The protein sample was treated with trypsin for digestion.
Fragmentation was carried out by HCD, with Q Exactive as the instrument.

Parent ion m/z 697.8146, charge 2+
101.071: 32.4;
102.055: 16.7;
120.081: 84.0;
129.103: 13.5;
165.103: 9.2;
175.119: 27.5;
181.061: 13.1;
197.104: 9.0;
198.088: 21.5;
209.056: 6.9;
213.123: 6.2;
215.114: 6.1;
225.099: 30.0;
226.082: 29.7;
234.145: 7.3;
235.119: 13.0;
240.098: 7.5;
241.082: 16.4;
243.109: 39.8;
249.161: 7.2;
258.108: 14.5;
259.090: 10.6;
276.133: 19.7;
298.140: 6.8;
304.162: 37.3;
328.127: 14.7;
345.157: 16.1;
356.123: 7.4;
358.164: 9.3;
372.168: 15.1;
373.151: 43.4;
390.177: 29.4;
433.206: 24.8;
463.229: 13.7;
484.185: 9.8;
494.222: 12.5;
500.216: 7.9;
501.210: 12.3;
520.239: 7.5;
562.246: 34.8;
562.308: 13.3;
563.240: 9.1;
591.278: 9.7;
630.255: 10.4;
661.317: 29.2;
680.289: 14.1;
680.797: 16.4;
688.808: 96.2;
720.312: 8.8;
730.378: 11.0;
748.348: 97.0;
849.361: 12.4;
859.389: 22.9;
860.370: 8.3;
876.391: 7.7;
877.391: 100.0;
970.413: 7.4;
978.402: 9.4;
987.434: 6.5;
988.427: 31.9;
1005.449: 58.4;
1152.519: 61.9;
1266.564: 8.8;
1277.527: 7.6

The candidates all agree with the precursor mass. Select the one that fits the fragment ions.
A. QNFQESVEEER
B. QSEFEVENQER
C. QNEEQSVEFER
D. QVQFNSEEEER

QNFQESVEEER, listed as A. The b and y ion matches total 12 for A, 5 for B, 5 for C and 5 for D.

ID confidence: secure
Peaks accounted for:
877.391: y(7)
748.348: y(6)
688.808: parent-H2O^2
120.081: Imm-F
1152.519: y(9)
1005.449: y(8)
373.151: b(3)-NH3
243.109: b(2)
304.162: y(2)
562.246: y(4)
101.071: a(1)
988.427: y(8)-NH3
225.099: b(2)-H2O
226.082: b(2)-NH3
390.177: b(3)
661.317: y(5)
175.119: y(1)
433.206: y(3)
859.389: y(7)-H2O
276.133: int. FQ
102.055: Imm-E
372.168: b(3)-H2O
258.108: int. QE
494.222: y(8)-H2O^2
501.210: b(4)-NH3
630.255: b(5)-NH3
358.164: int. VEE
1266.564: y(10)
860.370: y(7)-NH3
240.098: int. QE-H2O
987.434: y(8)-H2O
215.114: a(2)